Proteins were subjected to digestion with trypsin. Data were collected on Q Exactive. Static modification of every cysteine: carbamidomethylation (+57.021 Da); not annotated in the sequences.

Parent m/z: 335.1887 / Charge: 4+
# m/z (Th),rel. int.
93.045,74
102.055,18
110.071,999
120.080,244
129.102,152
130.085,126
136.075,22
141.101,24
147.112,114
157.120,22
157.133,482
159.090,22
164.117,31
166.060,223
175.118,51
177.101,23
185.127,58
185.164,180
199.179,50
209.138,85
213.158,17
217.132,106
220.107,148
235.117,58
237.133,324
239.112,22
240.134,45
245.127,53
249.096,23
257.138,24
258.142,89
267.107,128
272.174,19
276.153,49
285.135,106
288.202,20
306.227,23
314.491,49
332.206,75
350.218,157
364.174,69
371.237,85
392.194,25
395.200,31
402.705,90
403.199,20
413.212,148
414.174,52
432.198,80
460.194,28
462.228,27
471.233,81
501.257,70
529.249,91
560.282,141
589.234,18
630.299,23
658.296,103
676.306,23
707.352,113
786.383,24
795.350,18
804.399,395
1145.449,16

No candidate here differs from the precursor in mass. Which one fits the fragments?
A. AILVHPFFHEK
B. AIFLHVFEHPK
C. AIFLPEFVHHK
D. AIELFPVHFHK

A, namely AILVHPFFHEK.

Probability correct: 99%
Identified fragments:
110.071,H immonium
157.133,a(2)
804.399,y(6)
237.133,internal VH
120.080,F immonium
185.164,internal LV-CO
350.218,internal LVH
129.102,y(1)-H2O
413.212,y(3)
560.282,y(4)
267.107,internal HE
130.085,y(1)-NH3
147.112,y(1)
707.352,y(5)
217.132,internal PF-CO
285.135,internal FH
658.296,internal PFFHE
529.249,internal HPFF
402.705,y(6)(2+)
258.142,y(2)-H2O
209.138,internal VH-CO
471.233,y(7)(2+)
432.198,internal FFH
235.117,internal HP
185.127,b(2)
245.127,internal PF
414.174,internal FHE
276.153,y(2)
314.491,y(7)(3+)
395.200,y(3)-H2O
462.228,y(7)-H2O(2+)
392.194,internal PFF
786.383,y(6)-H2O
257.138,internal FH-CO
249.096,internal HE-H2O
239.112,internal HE-CO
102.055,E immonium
213.158,internal LV